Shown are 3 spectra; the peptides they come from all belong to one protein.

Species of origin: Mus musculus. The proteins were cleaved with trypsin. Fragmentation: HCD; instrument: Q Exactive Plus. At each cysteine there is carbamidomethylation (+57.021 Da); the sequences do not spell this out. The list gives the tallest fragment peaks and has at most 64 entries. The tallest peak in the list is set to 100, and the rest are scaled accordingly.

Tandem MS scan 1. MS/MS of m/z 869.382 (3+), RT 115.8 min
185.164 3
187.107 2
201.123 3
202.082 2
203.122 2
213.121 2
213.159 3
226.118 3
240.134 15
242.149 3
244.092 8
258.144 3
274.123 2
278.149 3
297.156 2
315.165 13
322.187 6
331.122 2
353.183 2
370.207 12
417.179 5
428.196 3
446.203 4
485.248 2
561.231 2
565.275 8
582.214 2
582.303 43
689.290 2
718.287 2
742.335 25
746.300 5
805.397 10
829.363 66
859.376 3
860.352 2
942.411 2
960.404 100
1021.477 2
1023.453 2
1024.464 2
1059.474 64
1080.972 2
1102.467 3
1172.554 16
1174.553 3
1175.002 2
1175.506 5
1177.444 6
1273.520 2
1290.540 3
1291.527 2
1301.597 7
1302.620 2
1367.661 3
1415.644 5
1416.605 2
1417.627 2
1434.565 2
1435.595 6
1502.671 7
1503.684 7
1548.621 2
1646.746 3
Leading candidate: GSLGMDQGDDKSNELVMSCPYFR [confident, 99%]
Fragment matches:
185.164 3 internal LV-CO
187.107 2 none
201.123 3 internal SL
202.082 2 internal SN
203.122 2 none
213.121 2 none
213.159 3 internal LV
226.118 3 none
240.134 15 b_3-H2O
242.149 3 none
244.092 8 internal DQ
258.144 3 b_3
274.123 2 none
278.149 3 none
297.156 2 b_4-H2O
315.165 13 b_4
322.187 6 y_2
331.122 2 internal SNE
353.183 2 none
370.207 12 none
417.179 5 internal LGMD
428.196 3 b_5-H2O
446.203 4 b_5
485.248 2 y_3
561.231 2 b_6
565.275 8 y_4-NH3
582.214 2 none
582.303 43 y_4
689.290 2 b_7
718.287 2 none
742.335 25 y_5
746.300 5 none
805.397 10 none
829.363 66 y_6
859.376 3 none
860.352 2 none
942.411 2 none
960.404 100 y_7
1021.477 2 none
1023.453 2 y_17(2+)
1024.464 2 none
1059.474 64 y_8
1080.972 2 y_18(2+)
1102.467 3 none
1172.554 16 y_9
1174.553 3 none
1175.002 2 y_20(2+)
1175.506 5 y_20(2+) M+1
1177.444 6 none
1273.520 2 none
1290.540 3 none
1291.527 2 none
1301.597 7 y_10
1302.620 2 none
1367.661 3 none
1415.644 5 y_11
1416.605 2 none
1417.627 2 none
1434.565 2 b_14
1435.595 6 none
1502.671 7 y_12
1503.684 7 y_12 M+1
1548.621 2 none
1646.746 3 b_16

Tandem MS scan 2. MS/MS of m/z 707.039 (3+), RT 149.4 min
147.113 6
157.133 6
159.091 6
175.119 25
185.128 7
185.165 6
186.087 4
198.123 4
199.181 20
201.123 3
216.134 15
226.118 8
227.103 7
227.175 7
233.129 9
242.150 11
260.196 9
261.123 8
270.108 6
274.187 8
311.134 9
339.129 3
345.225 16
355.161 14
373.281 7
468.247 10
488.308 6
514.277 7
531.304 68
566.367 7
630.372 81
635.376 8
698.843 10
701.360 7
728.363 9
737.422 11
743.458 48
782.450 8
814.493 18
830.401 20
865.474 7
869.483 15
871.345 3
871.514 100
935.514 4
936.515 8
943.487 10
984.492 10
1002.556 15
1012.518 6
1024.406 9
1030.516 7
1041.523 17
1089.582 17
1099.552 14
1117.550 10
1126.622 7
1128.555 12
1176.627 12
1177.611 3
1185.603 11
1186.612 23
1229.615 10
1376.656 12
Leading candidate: SKPYPGAELSSMGAIVWAVR [confident, 99%]
Fragment matches:
147.113 6 none
157.133 6 internal AI-CO
159.091 6 immonium W
175.119 25 y_1
185.128 7 internal AI
185.165 6 none
186.087 4 none
198.123 4 b_2-H2O
199.181 20 none
201.123 3 internal LS
216.134 15 b_2
226.118 8 internal PGA
227.103 7 none
227.175 7 none
233.129 9 internal PY-CO
242.150 11 internal GAI
260.196 9 none
261.123 8 internal PY
270.108 6 none
274.187 8 y_2
311.134 9 none
339.129 3 none
345.225 16 y_3
355.161 14 internal PGAE
373.281 7 none
468.247 10 internal PGAEL
488.308 6 none
514.277 7 y_4-NH3
531.304 68 y_4
566.367 7 none
630.372 81 y_5
635.376 8 none
698.843 10 none
701.360 7 b_7
728.363 9 none
737.422 11 none
743.458 48 y_6
782.450 8 none
814.493 18 y_7
830.401 20 b_8
865.474 7 none
869.483 15 none
871.345 3 none
871.514 100 y_8
935.514 4 none
936.515 8 none
943.487 10 b_9
984.492 10 none
1002.556 15 y_9
1012.518 6 b_10-H2O
1024.406 9 none
1030.516 7 b_10
1041.523 17 none
1089.582 17 y_10
1099.552 14 none
1117.550 10 b_11
1126.622 7 none
1128.555 12 none
1176.627 12 y_11
1177.611 3 none
1185.603 11 none
1186.612 23 none
1229.615 10 none
1376.656 12 b_14

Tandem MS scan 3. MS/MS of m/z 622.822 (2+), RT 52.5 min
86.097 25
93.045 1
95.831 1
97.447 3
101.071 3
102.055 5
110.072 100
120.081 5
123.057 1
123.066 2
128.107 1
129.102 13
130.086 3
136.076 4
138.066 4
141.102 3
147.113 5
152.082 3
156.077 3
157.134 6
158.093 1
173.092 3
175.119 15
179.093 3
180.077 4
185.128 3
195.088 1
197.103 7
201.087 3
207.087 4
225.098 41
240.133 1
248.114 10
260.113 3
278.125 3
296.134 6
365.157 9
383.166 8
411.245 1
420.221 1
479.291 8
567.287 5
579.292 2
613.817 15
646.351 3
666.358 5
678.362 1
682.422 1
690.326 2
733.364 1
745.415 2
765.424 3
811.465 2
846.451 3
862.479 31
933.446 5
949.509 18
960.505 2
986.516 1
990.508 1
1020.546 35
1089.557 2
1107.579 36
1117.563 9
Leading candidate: HSASPVVFSSAR [confident, 99%]
Fragment matches:
86.097 25 none
93.045 1 none
95.831 1 none
97.447 3 none
101.071 3 none
102.055 5 none
110.072 100 immonium H
120.081 5 immonium F
123.057 1 none
123.066 2 none
128.107 1 none
129.102 13 none
130.086 3 none
136.076 4 none
138.066 4 none
141.102 3 none
147.113 5 none
152.082 3 none
156.077 3 none
157.134 6 none
158.093 1 y_1-NH3
173.092 3 none
175.119 15 y_1
179.093 3 none
180.077 4 none
185.128 3 none
195.088 1 none
197.103 7 a_2
201.087 3 none
207.087 4 b_2-H2O
225.098 41 b_2
240.133 1 none
248.114 10 none
260.113 3 none
278.125 3 b_3-H2O
296.134 6 b_3
365.157 9 b_4-H2O
383.166 8 b_4
411.245 1 none
420.221 1 y_4
479.291 8 none
567.287 5 y_5
579.292 2 b_6
613.817 15 precursor-H2O(2+)
646.351 3 none
666.358 5 y_6
678.362 1 b_7
682.422 1 none
690.326 2 none
733.364 1 none
745.415 2 none
765.424 3 y_7
811.465 2 none
846.451 3 none
862.479 31 y_8
933.446 5 none
949.509 18 y_9
960.505 2 none
986.516 1 none
990.508 1 none
1020.546 35 y_10
1089.557 2 y_11-H2O
1107.579 36 y_11
1117.563 9 none

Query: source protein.
Signal-induced proliferation-associated 1-like protein 1 (Sipa1l1, Q8C0T5).